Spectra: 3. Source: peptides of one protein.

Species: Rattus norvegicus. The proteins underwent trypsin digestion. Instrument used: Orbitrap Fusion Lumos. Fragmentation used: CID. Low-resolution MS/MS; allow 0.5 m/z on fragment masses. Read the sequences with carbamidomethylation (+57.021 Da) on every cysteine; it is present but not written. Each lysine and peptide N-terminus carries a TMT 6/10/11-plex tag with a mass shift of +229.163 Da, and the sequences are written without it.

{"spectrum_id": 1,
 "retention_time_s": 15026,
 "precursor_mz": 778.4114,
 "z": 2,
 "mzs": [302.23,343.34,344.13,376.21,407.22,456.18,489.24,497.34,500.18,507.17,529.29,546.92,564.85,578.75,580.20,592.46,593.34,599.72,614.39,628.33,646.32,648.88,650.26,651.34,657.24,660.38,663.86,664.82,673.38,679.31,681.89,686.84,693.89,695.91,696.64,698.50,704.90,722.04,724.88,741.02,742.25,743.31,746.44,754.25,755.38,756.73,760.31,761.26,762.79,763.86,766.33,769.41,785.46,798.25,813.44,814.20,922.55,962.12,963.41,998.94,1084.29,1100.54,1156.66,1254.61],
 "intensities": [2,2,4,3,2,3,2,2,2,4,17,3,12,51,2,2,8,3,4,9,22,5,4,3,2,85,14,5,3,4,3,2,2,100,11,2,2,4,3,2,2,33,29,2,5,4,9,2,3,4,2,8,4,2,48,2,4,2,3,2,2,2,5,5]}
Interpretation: IIHGYPM[+15.9949]VYAF
Est. probability: 99%
Peak identities:
b7++ 529.29
b8++ 578.75
b3 593.34
y5-H2O 628.33
y5 646.32
b4 650.26
b9++ 660.38
b10++ 695.91
y6 743.31
p-H2O++ 769.41
a5 785.46
b5 813.44
y8 963.41
y9 1100.54
b8 1156.66

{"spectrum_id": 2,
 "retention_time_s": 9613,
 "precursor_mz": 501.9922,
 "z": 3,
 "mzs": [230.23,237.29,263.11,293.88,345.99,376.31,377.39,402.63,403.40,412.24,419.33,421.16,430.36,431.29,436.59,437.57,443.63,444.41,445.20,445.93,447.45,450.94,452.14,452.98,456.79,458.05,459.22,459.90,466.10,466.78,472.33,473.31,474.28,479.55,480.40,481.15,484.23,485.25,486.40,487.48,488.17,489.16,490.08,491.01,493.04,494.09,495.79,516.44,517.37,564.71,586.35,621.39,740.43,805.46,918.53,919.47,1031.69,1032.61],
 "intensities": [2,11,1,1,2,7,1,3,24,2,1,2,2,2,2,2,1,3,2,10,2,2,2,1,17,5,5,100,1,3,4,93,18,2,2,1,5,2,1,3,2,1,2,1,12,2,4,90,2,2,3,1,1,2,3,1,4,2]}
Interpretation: HLPIDLLPK
Est. probability: 99%
Peak identities:
y2++ 237.29
b4++ 345.99
y1 376.31
y1 13C 377.39
b5++ 403.40
b6++ 459.90
y2 473.31
y2 13C 474.28
b7++ 516.44
y3 586.35
b5 805.46
b6 918.53
b6 13C 919.47
b7 1031.69
b7 13C 1032.61

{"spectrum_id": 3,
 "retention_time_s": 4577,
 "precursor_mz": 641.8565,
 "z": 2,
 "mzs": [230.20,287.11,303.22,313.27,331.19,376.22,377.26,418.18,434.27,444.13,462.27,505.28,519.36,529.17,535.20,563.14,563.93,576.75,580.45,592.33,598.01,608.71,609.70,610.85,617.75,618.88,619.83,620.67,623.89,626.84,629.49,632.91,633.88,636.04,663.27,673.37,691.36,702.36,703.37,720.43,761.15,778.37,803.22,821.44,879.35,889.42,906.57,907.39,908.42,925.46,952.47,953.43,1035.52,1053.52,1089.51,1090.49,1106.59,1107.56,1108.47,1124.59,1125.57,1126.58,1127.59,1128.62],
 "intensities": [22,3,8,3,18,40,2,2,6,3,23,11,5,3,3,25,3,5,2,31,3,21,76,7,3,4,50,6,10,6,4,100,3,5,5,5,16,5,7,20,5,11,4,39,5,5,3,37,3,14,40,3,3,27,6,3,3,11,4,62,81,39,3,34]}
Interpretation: TMTQSEK
Est. probability: 99%
Peak identities:
a1 303.22
b1 331.19
y1 376.22
y1 13C 377.26
a2 434.27
b2-H2O 444.13
b2 462.27
y2 505.28
a3 535.20
b3 563.14
y3 592.33
p-H2O++ 632.91
b4-H2O 673.37
b4 691.36
y4-H2O 702.36
y4-NH3 703.37
y4 720.43
b5 778.37
y5 821.44
b6-H2O 889.42
b6 907.39
b6 13C 908.42
y6 952.47
y6 13C 953.43

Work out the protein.
Sulfotransferase 1B1 (Sult1b1, P52847).

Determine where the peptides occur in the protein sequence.
IIHGYPMVYAF (14-24), HLPIDLLPK (109-117), TMTQSEK (270-276).

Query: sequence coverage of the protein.
27 out of 299 residues (9%).